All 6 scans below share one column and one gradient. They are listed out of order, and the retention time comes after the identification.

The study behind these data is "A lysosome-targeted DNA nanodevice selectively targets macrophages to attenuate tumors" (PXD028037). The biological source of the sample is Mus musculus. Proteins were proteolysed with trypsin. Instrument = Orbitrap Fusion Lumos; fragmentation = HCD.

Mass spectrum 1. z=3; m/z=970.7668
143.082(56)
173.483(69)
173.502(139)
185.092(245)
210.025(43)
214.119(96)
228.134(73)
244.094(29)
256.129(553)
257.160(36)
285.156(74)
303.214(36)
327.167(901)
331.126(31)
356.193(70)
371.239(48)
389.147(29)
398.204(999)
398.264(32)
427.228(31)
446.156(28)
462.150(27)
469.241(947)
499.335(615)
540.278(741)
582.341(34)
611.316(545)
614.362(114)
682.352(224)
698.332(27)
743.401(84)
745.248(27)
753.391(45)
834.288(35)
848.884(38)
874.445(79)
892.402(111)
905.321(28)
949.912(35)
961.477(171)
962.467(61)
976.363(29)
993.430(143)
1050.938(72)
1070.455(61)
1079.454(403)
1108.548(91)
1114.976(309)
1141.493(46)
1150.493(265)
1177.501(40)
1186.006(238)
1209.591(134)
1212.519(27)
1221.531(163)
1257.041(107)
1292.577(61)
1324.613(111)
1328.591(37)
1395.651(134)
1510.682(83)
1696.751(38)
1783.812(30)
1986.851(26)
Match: (ac)-AAAAAAAAAAGDSDSWDADTFSMEDPVRK (prob. 0.99)
Marked peaks:
143.08	int. AA
185.09	b2
214.12	int. AAA
228.13	a3
244.09	int. AGD
256.13	b3
285.16	int. AAAA
303.21	y2
327.17	b4
331.13	int. AGDS
389.15	int. DSW
398.20	b5
469.24	b6
499.34	y4
540.28	b7
611.32	b8
614.36	y5
682.35	b9
698.33	y12++
743.40	y6
753.39	b10
848.88	y14++
874.45	y7
892.40	y15++
949.91	y16++
961.48	y8
993.43	y17++
1050.94	y18++
1070.46	y19-H2O++
1079.45	y19++
1108.55	y9
1114.98	y20++
1141.49	y21-H2O++
1150.49	y21++
1177.50	y22-NH3++
1186.01	y22++
1209.59	y10
1212.52	y23-H2O++
1221.53	y23++
1257.04	y24++
1292.58	y25++
1324.61	y11
1395.65	y12
1510.68	y13
1696.75	y14
1783.81	y15
RT (min): 149.5

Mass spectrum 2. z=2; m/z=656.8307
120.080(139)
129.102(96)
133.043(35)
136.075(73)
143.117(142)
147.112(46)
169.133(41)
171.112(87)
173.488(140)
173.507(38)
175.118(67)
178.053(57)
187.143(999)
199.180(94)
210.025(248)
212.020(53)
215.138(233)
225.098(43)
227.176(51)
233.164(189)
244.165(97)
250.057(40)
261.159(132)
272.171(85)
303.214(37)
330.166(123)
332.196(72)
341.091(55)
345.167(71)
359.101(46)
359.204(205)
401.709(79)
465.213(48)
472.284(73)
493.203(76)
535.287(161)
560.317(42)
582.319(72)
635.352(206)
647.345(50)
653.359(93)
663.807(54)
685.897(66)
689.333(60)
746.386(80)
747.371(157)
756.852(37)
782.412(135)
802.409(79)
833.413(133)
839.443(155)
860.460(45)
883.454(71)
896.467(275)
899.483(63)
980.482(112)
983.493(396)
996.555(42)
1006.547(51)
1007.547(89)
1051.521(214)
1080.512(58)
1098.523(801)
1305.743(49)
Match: TLDSGGFYISPR (prob. 0.99)
Marked peaks:
120.08	imm(F)
136.08	imm(Y)
175.12	y1
187.14	a2
215.14	b2
272.17	y2
330.17	b3
359.20	y3
472.28	y4
635.35	y5
782.41	y6
839.44	y7
896.47	y8
983.49	y9
1080.51	y10-H2O
1098.52	y10
Another precursor seems to contribute: FIAFSGEGQSLR [z=2] - b2 261.16, b3 332.20, y5 560.32, y8 833.41, y9 980.48, y10 1051.52
RT (min): 100.3

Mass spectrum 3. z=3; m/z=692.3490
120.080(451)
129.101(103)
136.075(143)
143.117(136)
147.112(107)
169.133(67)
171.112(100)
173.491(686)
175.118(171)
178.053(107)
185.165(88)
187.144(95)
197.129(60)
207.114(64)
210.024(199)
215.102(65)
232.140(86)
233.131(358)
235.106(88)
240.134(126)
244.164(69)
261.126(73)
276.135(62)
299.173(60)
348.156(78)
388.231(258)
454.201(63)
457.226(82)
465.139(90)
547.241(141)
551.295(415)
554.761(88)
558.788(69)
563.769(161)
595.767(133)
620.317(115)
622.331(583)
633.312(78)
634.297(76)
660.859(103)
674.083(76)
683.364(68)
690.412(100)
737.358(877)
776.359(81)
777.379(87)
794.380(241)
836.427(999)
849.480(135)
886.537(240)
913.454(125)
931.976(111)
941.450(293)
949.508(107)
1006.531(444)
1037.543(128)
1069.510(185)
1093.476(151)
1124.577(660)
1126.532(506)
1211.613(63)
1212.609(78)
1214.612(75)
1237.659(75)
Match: TNRFTSSFQGIVDAYGVGR (prob. 0.99)
Marked peaks:
120.08	imm(F)
136.08	imm(Y)
143.12	int. GI-CO
171.11	int. GI
175.12	y1
207.11	int. SF-CO
215.10	int. VD
232.14	y2
235.11	int. SF
276.14	int. FQ
299.17	int. QGI
388.23	y4
551.30	y5
554.76	b10-H2O++
563.77	b10++
620.32	b5
622.33	y6
737.36	y7
794.38	b7
836.43	y8
913.45	b17-H2O++
941.45	b8
949.51	y9
1006.53	y10
1069.51	b9
1126.53	b10
RT (min): 129.5

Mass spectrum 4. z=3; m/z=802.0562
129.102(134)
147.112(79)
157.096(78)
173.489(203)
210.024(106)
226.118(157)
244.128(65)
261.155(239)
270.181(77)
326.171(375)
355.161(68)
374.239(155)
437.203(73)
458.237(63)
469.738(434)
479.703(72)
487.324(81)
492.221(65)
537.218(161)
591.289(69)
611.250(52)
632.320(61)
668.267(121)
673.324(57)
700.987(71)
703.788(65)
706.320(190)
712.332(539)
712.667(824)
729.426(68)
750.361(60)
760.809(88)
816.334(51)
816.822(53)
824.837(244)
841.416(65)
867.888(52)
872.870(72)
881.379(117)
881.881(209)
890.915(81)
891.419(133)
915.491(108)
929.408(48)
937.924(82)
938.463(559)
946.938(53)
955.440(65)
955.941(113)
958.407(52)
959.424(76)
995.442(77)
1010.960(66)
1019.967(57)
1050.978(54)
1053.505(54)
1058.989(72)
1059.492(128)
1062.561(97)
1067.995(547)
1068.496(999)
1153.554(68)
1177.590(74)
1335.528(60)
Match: VGIPQEHVDHDDFDANQLLNK (prob. 0.99)
Marked peaks:
129.10	a2
147.11	y1
157.10	b2
244.13	y2-NH3
261.16	y2
270.18	b3
355.16	int. PQE
374.24	y3
487.32	y4
492.22	int. PQEH
591.29	int. PQEHV
706.32	int. PQEHVD
712.33	y18+++
712.67	y18+++ M+1
729.43	y6
890.92	y15++
891.42	y15++ M+1
915.49	y8
955.44	y16++
955.94	y16++ M+1
959.42	b17++
1010.96	y17-NH3++
1058.99	y18-H2O++
1059.49	y18-NH3++
1062.56	y9
1068.00	y18++
1068.50	y18++ M+1
1177.59	y10
RT (min): 99.9

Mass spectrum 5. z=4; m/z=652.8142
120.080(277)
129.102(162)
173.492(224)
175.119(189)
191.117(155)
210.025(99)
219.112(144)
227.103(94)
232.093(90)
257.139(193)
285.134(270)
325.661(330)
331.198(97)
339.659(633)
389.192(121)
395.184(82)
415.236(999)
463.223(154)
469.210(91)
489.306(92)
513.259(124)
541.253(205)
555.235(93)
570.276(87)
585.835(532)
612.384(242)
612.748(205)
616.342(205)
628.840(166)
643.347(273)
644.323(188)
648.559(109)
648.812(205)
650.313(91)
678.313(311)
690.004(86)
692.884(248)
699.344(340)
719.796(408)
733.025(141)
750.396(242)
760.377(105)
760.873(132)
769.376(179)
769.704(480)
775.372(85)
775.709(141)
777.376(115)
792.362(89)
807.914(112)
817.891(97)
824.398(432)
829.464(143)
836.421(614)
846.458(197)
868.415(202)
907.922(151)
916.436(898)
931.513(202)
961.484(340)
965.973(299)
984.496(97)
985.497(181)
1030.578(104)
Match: HFQAGHVC(cam)GDDVDIIDGRPTGSVR (prob. 0.99)
Marked peaks:
120.08	imm(F)
175.12	y1
257.14	a2
285.13	b2
339.66	b6++
389.19	b7++
395.18	b3-H2O
415.24	y8++
469.21	b8++
513.26	a5
541.25	b5
555.24	b10++
585.84	y11++
612.75	b11++
616.34	y6
643.35	y12++
644.32	y18+++
648.56	p-NH3++++
648.81	p-NH3++++ M+1
650.31	a6
678.31	b6
690.00	y19+++
692.88	y13++
719.80	b13++
750.40	y14++
775.37	y22+++
775.71	y22+++ M+1
777.38	b7
807.91	y15++
824.40	y23+++
829.46	y8
836.42	y16++
907.92	y17-NH3++
916.44	y17++
965.97	y18++
RT (min): 76.2

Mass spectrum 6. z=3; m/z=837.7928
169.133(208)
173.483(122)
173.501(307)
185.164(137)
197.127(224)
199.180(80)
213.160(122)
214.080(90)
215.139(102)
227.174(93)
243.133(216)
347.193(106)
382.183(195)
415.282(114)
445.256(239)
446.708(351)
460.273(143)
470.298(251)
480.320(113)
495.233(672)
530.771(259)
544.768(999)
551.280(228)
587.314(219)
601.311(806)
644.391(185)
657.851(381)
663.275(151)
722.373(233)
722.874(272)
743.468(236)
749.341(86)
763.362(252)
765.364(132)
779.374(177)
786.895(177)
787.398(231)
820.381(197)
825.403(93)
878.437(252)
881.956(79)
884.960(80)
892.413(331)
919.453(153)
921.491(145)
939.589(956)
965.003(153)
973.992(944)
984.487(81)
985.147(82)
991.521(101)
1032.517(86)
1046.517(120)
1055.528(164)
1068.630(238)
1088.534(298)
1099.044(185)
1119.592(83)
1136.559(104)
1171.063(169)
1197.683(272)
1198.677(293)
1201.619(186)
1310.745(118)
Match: AWRHPDEPVLLEEPVVLALAEK (prob. 0.99)
Marked peaks:
169.13	int. PV-CO
185.16	int. VL-CO
197.13	int. PV
199.18	int. LL-CO
213.16	int. VL
215.14	int. LE-CO
227.17	int. LL
243.13	int. LE
347.19	y3
382.18	b6++
446.71	b7++
460.27	y4
470.30	y9++
480.32	int. PVVLA
495.23	b8++
544.77	b9++
551.28	b4
601.31	b10++
644.39	y6
657.85	b11++
722.37	b12++
722.87	b12++ M+1
743.47	y7
763.36	b6
786.90	b13++
787.40	b13++ M+1
884.96	b15++
892.41	b7
939.59	y9
1068.63	y10
1088.53	b9
1197.68	y11
1198.68	y11 M+1
1201.62	b10
1310.75	y12
RT (min): 158.5